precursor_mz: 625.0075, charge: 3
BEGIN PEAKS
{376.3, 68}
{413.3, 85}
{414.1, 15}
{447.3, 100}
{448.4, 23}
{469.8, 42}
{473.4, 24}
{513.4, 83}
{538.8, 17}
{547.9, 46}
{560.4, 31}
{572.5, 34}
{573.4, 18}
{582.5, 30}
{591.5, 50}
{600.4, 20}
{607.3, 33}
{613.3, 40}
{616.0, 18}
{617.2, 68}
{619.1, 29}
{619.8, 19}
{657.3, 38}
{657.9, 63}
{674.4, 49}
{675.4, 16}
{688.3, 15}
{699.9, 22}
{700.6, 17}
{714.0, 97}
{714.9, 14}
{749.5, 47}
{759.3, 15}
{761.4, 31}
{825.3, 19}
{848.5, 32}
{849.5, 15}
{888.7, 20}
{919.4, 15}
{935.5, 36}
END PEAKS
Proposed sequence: (tmt)-AEEEHLSSSGGLAK(tmt)
Certainty: 99%
Elemental formula: C74[13C]8H135N19[15N]2O28; Intensity explained: 66%; Bonds covered: 10 of 13; Protein match: Rho GTPase-activating protein 29 (ARHGAP29, Q52LW3); Precursor neutral mass: 1872.001 Da
Fragment ions:
- 376.3: y1
- 413.3: b5++
- 447.3: y2
- 448.4: y2 13C
- 469.8: b6++
- 513.4: b7++
- 560.4: y3
- 600.4: b9++
- 619.1: parent-H2O+++
- 619.8: b10-H2O++
- 657.3: b11++
- 657.9: y11++
- 674.4: y5
- 675.4: y5 13C
- 688.3: b4
- 714.0: b12++
- 749.5: b13++
- 761.4: y6
- 825.3: b5
- 848.5: y7
- 849.5: y7 13C
- 935.5: y8

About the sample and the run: The sample was taken from Homo sapiens. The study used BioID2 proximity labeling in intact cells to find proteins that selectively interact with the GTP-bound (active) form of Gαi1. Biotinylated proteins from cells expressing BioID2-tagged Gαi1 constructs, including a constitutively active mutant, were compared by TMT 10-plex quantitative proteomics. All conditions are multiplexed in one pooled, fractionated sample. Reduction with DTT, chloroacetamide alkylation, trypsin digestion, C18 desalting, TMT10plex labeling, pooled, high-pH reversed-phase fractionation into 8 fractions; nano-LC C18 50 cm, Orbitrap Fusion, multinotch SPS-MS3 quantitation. Enzymatic digestion was performed using trypsin. Spectra were recorded on Orbitrap Fusion using CID fragmentation. Fragments were measured at unit resolution, so match them within 0.5 m/z.